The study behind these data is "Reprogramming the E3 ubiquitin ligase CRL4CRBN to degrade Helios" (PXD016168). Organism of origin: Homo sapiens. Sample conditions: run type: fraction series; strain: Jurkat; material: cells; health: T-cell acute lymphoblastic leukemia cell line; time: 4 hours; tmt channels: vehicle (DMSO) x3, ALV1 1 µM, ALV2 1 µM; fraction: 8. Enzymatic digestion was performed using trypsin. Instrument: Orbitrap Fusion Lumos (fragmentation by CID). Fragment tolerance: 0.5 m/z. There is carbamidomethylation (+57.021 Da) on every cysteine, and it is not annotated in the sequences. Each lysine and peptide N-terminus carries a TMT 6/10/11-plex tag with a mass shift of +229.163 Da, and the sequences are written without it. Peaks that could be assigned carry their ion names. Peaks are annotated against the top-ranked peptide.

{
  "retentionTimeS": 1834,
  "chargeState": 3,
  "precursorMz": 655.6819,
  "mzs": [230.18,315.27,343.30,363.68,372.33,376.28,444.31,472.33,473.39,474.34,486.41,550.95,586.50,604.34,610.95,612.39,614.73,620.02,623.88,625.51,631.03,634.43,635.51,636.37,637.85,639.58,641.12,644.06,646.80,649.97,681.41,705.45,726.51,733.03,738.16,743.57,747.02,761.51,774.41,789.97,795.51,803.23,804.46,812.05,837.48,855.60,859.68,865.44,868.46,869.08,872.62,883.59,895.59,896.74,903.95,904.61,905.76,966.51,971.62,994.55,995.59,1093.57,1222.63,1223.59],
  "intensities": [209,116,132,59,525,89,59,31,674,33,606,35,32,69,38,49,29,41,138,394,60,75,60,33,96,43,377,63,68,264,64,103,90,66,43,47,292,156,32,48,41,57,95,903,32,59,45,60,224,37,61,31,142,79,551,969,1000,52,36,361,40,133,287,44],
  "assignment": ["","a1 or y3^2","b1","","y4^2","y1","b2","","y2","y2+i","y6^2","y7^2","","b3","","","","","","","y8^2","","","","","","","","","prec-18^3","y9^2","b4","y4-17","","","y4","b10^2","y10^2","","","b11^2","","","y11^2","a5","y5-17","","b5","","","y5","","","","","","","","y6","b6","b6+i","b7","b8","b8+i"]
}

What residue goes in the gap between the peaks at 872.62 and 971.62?
That is a gap of 99.00, so it matches valine (V) (residue mass 99.07).

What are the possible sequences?
ITCTCEVENRPK, 99%

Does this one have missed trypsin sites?
It has none.

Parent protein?
N-chimaerin (CHN1, P15882), residues 33 to 44.

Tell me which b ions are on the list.
b1, b2, b3, b4, b5, b6, b7, b8, b10 and b11.